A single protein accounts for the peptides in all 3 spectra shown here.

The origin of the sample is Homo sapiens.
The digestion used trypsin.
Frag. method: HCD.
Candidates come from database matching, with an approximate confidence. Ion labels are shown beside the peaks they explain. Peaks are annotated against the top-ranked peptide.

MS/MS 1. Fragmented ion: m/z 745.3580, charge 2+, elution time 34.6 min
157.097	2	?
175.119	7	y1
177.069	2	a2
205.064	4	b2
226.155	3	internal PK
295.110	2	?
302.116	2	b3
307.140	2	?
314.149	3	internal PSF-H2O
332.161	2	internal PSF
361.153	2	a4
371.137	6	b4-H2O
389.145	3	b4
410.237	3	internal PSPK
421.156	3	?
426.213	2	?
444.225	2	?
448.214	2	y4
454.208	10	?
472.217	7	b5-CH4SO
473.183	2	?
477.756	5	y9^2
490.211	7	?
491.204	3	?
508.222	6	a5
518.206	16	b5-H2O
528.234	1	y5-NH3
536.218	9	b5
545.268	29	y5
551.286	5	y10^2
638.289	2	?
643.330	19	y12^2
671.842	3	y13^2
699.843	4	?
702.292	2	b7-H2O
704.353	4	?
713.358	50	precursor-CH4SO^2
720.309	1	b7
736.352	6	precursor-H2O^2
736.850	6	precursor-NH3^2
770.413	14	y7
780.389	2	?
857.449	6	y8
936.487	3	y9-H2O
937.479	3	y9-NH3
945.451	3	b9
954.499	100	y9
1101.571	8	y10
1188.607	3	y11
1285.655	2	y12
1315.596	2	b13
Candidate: M(ox)GPSFPSPKPGSER
Conf.: very high
Lower-ranked matches: none found

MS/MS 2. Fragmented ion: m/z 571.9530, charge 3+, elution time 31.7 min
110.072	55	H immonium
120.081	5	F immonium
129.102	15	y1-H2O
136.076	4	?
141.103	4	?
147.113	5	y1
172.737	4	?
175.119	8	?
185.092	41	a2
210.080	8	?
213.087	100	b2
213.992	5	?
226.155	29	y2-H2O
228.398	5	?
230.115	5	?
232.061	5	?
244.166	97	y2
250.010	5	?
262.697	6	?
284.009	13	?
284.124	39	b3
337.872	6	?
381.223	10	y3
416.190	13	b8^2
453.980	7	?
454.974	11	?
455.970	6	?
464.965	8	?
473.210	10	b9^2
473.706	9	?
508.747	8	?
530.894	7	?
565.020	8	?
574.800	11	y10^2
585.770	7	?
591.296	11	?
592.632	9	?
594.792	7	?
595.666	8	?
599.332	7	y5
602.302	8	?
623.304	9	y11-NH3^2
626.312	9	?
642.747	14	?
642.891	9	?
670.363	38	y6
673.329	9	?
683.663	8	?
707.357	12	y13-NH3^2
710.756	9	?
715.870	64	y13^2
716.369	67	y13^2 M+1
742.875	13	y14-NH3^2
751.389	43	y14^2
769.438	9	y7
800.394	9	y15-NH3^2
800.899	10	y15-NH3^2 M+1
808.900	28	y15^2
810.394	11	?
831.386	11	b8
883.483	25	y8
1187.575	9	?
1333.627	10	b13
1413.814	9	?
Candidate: PDAPANHQNVAAFHPK
Conf.: very high
Lower-ranked matches: none found

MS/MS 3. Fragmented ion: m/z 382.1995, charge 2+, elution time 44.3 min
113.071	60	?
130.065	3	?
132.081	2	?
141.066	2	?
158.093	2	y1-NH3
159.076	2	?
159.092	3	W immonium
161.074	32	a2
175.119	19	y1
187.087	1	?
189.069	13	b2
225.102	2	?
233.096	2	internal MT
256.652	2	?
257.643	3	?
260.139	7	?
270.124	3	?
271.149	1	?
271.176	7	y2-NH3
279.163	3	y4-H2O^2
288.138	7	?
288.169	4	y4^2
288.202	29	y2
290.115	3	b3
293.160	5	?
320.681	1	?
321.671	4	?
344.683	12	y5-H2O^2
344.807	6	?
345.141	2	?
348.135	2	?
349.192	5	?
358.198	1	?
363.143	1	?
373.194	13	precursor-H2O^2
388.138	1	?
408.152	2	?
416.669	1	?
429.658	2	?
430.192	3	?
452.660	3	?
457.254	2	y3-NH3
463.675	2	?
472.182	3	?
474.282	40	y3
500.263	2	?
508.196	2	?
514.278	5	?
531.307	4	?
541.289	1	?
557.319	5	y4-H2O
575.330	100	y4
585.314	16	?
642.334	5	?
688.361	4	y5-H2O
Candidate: GMTWLR
Conf.: high
Lower-ranked matches: none found

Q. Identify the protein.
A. Nectin-2 (NECTIN2, Q92692).

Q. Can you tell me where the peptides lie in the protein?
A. PDAPANHQNVAAFHPK (73-88), MGPSFPSPKPGSER (89-102), GMTWLR (152-157).

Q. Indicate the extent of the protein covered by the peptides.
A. In residues: 36 of 538, or 7%.